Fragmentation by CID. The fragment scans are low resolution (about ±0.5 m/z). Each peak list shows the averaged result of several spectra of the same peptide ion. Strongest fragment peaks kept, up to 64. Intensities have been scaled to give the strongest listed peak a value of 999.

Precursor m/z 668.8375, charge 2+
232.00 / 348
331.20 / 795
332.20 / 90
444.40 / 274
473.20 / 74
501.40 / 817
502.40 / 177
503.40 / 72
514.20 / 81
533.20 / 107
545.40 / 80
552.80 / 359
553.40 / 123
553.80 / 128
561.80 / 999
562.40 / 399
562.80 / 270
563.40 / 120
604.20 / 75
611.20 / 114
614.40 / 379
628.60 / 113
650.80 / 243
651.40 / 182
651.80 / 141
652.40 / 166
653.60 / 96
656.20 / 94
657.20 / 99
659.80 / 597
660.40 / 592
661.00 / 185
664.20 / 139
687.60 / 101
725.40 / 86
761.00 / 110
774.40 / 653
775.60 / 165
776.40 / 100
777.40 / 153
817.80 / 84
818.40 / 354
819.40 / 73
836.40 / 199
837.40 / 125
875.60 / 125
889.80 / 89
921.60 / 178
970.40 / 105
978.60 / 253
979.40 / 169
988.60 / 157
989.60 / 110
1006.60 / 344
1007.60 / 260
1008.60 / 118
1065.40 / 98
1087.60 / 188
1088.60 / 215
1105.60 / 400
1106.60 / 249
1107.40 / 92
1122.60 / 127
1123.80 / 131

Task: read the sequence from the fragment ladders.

The neutral mass calculated from the precursor m/z 668.8375 and charge 2+ is 1335.660 Da.

We read the y series from the C-terminus, starting from water plus a proton (19.018):
y2 232.00: +212.98 = a gap (could be G + R, or N + V, in either order)
y3 331.20: +99.20 = V
y4 444.40: +113.20 = L/I
y5 501.40: +57.00 = G
y6 614.40: +113.00 = L/I
y(n) 774.40: +160.00 = a gap (could be C + G, in either order)
y(n) 921.60: +147.20 = F
y(n) 978.60: +57.00 = G
y(n) 1065.40: +86.80 = S
y(n) 1122.60: +57.20 = G
Difference between MH+ and the last y ion: 214.07 = a gap (could be D + V, or L/I + T, in either order)

Reading from the N-terminal end, the b series starts at a proton (1.007):
b(n) 836.40: +835.39 = a gap, not read here
b(n) 1006.60: +170.20 = a gap (could be A + V, or G + L/I, in either order)
b(n) 1105.60: +99.00 = V
Step from the last b ion to MH+ less water: 213.06 = a gap (could be G + R, or N + V, in either order)

From these steps alone: [gap 214.07]GSGF[gap 160.00]LGLV[gap 212.98]. L is written for L/I.

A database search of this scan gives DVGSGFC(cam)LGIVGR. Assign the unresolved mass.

214.07: DV, 214.095 by calculation
160.00: C(cam), 160.031 by calculation
212.98: GR, 213.123 by calculation
Total: 1335.661 Da calculated, 1335.660 Da from the precursor.

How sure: confident, 99%
Matched peaks: [(232.00, "y_2"), (331.20, "y_3"), (444.40, "y_4"), (501.40, "y_5"), (614.40, "y_6"), (774.40, "y_7"), (921.60, "y_8"), (978.60, "y_9"), (1065.40, "y_10"), (1122.60, "y_11"), (561.80, "y_11^2"), (836.40, "b_8"), (1006.60, "b_10"), (1105.60, "b_11"), (545.40, "b_6-18"), (818.40, "b_8-18"), (988.60, "b_10-18"), (1087.60, "b_11-18"), (659.80, "precursor-18^2"), (502.40, "y_5 isotope"), (775.60, "y_7 isotope"), (819.40, "b_8-18 isotope"), (837.40, "b_8 isotope"), (979.40, "y_9 isotope"), (989.60, "b_10-18 isotope"), (1007.60, "b_10 isotope"), (1106.60, "b_11 isotope")]